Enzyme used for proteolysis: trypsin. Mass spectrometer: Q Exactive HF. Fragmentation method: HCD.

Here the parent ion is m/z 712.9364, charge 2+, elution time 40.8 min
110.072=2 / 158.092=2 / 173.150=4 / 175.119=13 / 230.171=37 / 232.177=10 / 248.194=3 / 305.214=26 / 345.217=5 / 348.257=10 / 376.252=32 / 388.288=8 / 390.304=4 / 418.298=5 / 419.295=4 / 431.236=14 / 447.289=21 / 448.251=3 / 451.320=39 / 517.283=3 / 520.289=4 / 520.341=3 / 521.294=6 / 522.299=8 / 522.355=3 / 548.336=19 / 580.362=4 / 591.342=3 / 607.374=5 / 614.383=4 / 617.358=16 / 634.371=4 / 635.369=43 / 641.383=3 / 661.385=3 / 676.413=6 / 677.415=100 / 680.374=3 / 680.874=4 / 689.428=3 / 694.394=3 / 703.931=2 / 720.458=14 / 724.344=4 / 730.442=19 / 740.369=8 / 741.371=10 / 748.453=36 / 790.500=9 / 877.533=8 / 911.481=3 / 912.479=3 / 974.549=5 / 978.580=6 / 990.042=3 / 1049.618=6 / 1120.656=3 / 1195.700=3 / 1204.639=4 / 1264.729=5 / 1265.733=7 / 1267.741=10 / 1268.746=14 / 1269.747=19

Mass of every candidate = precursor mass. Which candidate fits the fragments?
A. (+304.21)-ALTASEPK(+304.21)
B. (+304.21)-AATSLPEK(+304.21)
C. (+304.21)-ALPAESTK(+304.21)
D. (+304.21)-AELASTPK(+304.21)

B, (+304.21)-AATSLPEK(+304.21).

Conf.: 99%
Peaks accounted for: 305.21 tag ion; 348.26 a1; 376.25 b1; 419.30 a2; 447.29 b2; 451.32 y1; 520.34 a3; 548.34 b3; 580.36 y2; 607.37 a4; 617.36 b4-18; 635.37 b4; 677.42 y3; 703.93 p-18^2; 720.46 a5; 730.44 b5-18; 748.45 b5; 790.50 y4; 877.53 y5; 974.55 b7; 978.58 y6; 1049.62 y7